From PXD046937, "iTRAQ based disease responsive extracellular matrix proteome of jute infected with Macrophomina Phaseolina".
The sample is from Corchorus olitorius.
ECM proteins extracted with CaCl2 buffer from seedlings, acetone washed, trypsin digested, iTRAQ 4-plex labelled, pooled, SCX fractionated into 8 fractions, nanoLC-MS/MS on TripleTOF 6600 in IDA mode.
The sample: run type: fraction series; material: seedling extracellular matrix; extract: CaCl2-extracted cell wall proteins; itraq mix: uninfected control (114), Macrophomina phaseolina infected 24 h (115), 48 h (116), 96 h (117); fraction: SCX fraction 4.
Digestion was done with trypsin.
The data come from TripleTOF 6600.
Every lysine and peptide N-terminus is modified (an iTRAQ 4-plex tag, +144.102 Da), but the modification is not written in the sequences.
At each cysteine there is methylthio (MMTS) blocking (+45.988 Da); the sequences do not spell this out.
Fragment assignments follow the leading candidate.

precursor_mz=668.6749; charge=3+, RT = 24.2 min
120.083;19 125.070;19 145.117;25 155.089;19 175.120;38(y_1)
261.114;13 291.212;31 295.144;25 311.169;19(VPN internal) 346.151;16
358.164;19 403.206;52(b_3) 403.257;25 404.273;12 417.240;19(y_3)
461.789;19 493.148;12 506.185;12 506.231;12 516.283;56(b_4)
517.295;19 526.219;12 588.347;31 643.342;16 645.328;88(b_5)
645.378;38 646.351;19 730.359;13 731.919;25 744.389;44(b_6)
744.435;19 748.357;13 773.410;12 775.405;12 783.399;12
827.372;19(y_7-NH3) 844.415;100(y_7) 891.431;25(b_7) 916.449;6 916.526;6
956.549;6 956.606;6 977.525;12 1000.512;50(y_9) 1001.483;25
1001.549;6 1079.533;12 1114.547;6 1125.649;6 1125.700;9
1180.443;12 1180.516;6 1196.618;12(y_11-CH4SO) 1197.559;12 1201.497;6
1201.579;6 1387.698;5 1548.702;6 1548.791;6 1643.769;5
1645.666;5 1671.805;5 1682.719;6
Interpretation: GSNIEVM[+15.9949]LGVPNTDLER (confidence 99%)
Modifications: oxidation on M7; Elemental formula: C81[13C]3H142N23[15N]O30S; Calculated mass: 2003.0115 Da; Error: -4.3 ppm; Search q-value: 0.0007; Protein's organism: Corchorus olitorius; Residues whose order the peaks leave open: G1-N3, G9-V10, P11-D14, L15-E16